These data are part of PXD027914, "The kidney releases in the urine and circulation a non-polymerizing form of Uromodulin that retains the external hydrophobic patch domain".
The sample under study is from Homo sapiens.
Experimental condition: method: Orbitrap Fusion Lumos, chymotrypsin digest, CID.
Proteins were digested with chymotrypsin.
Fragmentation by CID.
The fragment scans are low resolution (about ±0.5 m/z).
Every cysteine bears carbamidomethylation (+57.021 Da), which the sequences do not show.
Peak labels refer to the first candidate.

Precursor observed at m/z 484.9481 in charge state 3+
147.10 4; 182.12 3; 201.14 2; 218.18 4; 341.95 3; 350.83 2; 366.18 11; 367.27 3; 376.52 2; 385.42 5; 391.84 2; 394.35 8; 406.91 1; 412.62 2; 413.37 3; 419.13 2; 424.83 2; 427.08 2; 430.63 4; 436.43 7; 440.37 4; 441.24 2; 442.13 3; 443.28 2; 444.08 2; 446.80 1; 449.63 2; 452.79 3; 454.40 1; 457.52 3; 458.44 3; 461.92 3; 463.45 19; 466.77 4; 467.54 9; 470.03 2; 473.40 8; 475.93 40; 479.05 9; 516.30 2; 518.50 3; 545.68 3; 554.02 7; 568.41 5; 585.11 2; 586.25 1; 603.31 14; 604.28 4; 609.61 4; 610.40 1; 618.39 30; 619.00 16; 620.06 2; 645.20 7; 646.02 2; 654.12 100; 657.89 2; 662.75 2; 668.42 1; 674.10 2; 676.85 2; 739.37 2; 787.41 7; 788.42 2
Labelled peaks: 147.10: y1 +Q, 218.18: y2 +A, 440.37: b4, 568.41: b5 +K, 518.50: b9 2+, 554.02: b10 2+ +A, 618.39: b11 2+ +E, 654.12: b12 2+ +A, 479.05: parent-H2O 3+
Candidate peptides:
1. RVIAKPKNQAEAQ (prob. 99%)
Elemental formula: C62H109N21O19
Monoisotopic mass: 1451.8209 Da
Bond coverage: 6 of 12
Taxon: Homo sapiens
Measured neutral mass: 1451.822 Da
Residues whose order the peaks leave open: R1-A4, P6-Q9